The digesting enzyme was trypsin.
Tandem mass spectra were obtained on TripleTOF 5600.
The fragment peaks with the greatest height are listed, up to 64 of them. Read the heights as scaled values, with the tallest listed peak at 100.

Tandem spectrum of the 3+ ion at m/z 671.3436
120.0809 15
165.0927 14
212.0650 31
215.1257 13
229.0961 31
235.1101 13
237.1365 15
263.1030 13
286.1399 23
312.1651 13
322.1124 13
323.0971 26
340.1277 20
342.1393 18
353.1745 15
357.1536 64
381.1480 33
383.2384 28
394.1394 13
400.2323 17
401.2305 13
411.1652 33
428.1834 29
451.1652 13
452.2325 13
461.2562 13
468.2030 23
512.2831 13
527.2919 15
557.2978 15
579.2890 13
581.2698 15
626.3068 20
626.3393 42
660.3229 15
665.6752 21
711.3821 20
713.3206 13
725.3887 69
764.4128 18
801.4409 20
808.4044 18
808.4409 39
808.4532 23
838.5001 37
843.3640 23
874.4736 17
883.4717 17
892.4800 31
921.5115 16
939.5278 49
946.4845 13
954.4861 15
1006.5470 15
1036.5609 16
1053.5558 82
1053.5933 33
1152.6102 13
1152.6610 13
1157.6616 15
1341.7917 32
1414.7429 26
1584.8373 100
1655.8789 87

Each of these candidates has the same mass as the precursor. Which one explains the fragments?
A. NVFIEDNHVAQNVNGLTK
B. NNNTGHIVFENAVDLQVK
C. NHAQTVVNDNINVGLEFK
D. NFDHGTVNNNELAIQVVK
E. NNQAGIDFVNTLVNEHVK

E
Totals of matched b and y ions: 0 for A, 2 for B, 0 for C, 0 for D and 15 for E.

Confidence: confident
What each peak is:
y3: 383.2384
y4: 512.2831
y6: 725.3887
y8: 939.5278
y9: 1053.5558
y9 2+: 527.2919
y12: 1414.7429
y13 2+: 764.4128
y14: 1584.8373
y15: 1655.8789
y16 2+: 892.4800
b2: 229.0961
b3: 357.1536
b4: 428.1834
b7: 713.3206
y8-H2O: 921.5115
y8-H2O 2+: 461.2562
y9-NH3: 1036.5609
y16-H2O 2+: 883.4717
b2-NH3: 212.0650
b3-NH3: 340.1277
b4-NH3: 411.1652
b6-NH3: 581.2698
b8-NH3: 843.3640
precursor-NH3 3+: 665.6752
DF-CO internal: 235.1101
HV internal: 237.1365
DF internal: 263.1030
GID internal: 286.1399
Imm-F: 120.0809